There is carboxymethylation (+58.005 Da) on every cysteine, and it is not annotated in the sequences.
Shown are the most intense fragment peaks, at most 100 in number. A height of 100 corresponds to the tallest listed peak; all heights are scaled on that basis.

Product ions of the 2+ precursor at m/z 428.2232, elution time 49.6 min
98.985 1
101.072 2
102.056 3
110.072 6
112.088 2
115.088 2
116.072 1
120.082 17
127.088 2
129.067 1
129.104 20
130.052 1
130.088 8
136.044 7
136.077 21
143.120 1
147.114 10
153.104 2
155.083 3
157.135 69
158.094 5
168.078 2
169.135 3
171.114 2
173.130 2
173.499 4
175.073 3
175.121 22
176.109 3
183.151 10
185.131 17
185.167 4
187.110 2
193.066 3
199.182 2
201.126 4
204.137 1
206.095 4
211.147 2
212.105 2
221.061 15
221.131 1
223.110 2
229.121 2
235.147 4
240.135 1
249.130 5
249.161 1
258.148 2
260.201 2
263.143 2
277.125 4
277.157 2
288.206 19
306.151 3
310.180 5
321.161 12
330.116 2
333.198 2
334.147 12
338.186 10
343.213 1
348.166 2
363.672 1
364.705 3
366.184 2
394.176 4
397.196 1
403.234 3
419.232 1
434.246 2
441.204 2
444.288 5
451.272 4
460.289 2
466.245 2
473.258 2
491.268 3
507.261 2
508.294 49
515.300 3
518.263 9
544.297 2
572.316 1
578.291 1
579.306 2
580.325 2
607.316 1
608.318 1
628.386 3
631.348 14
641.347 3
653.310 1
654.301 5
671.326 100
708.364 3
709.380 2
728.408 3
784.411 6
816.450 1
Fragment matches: y(1) +R 175.121; y(2) +Y 338.186; y(3) +L 451.272; y(4) +G 508.294; y(5) +M(+31.99) 671.326; y(6) +L 784.411; b(2) +AL 185.131; b(3) +M(+31.99) 348.166; y(1)-NH3 158.094; y(2)-NH3 321.161; y(3)-NH3 434.246; y(4)-NH3 491.268; y(5)-NH3 654.301; a(2) 157.135; int(GL-CO) 143.120; int(GL) 171.114; int(M(+31.99)G-CO) 193.066; int(M(+31.99)G) 221.061; int(LM(+31.99)-CO) 249.130; int(LY-CO) 249.161; int(LM(+31.99)) 277.125; int(LY) 277.157; int(LM(+31.99)G) 334.147; immonium R-NH3 112.088; immonium Y 136.077
Match: ALM(+31.99)GLYR (prob. 0.90)
Precursor mass error: -0.2 ppm | Cleavages seen: 6 of 6 | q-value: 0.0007 | Measured neutral mass: 854.432 Da | Residues whose order the peaks leave open: none

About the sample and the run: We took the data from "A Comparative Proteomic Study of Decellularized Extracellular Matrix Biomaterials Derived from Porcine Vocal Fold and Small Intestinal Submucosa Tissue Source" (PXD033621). Source species: Sus scrofa. Conditions of this sample: material: small intestinal submucosa; treatment: decellularized (commercial). For digestion, trypsin was used. The instrument in this experiment was Orbitrap Fusion.